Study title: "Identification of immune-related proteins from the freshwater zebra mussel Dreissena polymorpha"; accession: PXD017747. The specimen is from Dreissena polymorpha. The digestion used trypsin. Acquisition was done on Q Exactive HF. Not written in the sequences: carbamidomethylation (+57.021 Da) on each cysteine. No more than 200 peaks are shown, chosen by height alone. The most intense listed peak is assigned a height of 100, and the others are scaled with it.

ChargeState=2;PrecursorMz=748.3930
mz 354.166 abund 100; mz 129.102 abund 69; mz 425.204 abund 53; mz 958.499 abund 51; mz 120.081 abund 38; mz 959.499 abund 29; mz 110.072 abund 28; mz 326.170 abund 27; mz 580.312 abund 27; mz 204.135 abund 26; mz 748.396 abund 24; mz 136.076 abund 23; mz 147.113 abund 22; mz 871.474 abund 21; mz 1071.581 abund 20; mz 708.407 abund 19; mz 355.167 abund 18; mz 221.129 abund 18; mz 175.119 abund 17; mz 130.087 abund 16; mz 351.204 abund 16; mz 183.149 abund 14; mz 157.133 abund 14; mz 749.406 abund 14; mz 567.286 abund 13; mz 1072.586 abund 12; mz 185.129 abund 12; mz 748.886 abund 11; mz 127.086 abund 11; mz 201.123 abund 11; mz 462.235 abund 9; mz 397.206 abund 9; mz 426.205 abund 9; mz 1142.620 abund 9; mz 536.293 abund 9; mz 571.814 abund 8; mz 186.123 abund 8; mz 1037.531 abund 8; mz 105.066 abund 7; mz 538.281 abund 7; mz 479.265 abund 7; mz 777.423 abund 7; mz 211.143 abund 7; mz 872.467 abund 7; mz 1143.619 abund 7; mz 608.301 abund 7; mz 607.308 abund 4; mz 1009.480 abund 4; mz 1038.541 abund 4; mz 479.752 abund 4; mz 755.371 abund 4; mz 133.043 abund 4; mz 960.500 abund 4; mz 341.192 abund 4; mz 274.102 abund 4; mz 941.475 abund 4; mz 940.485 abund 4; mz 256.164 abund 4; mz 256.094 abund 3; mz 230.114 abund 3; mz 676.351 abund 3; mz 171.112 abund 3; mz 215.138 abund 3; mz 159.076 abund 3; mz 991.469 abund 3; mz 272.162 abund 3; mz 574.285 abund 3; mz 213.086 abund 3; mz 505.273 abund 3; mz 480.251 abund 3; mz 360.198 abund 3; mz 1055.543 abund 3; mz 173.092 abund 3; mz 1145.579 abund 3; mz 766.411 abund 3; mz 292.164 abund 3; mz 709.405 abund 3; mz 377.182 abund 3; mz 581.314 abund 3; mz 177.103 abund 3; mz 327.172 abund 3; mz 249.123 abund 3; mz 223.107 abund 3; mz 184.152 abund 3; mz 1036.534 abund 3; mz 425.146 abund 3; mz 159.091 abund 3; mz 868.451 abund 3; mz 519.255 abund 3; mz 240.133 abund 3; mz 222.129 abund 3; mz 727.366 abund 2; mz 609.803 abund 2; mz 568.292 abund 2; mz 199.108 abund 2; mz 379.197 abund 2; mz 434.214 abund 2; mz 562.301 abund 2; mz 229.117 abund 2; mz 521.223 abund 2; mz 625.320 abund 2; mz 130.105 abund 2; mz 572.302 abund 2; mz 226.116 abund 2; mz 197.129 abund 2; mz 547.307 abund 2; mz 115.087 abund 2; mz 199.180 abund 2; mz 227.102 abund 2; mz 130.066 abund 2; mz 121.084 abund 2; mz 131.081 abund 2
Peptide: [Gln->pyro-Glu]-QEIALSYKTQFGK (99%)
PTMs: cyclisation to pyroglutamate on the N-terminus
Formula: C69H106N16O21
Mass error: -0.3 ppm
Share of listed intensity explained: 74%
Cleavages seen: 10 of 12
Measured neutral mass: 1494.771 Da
Fragment assignments:
m/z 147.113: y1
m/z 204.135: y2
m/z 351.204: y3
m/z 479.265: y4
m/z 580.312: y5
m/z 708.407: y6
m/z 871.474: y7
m/z 958.499: y8
m/z 479.752: y8++
m/z 1071.581: y9
m/z 536.293: y9++
m/z 1142.620: y10
m/z 571.814: y10++
m/z 354.166: b3
m/z 425.204: b4
m/z 538.281: b5
m/z 625.320: b6
m/z 1145.579: b10
m/z 129.102: y1-H2O
m/z 130.087: y1-NH3
m/z 186.123: y2-H2O
m/z 462.235: y4-NH3
m/z 562.301: y5-H2O
m/z 940.485: y8-H2O
m/z 941.475: y8-NH3
m/z 607.308: b6-H2O
m/z 608.301: b6-NH3
m/z 213.086: a2
m/z 326.170: a3
m/z 397.206: a4
m/z 748.396: precursor++
m/z 157.133: IA-CO internal
m/z 185.129: IA internal
m/z 201.123: LS internal
m/z 230.114: TQ internal
m/z 272.162: ALS internal
m/z 292.164: YK internal
m/z 377.182: TQF internal
m/z 379.197: SYK internal
m/z 505.273: KTQF internal
m/z 120.081: imm. F
m/z 136.076: imm. Y
m/z 121.084: imm. F M+1
m/z 130.105: y1-H2O M+1
m/z 327.172: a3 M+1
m/z 355.167: b3 M+1
m/z 426.205: b4 M+1
m/z 480.251: y8++ M+1
m/z 581.314: y5 M+1
m/z 709.405: y6 M+1
m/z 959.499: y8 M+1
m/z 960.500: y8 M+2
m/z 1072.586: y9 M+1
m/z 1143.619: y10 M+1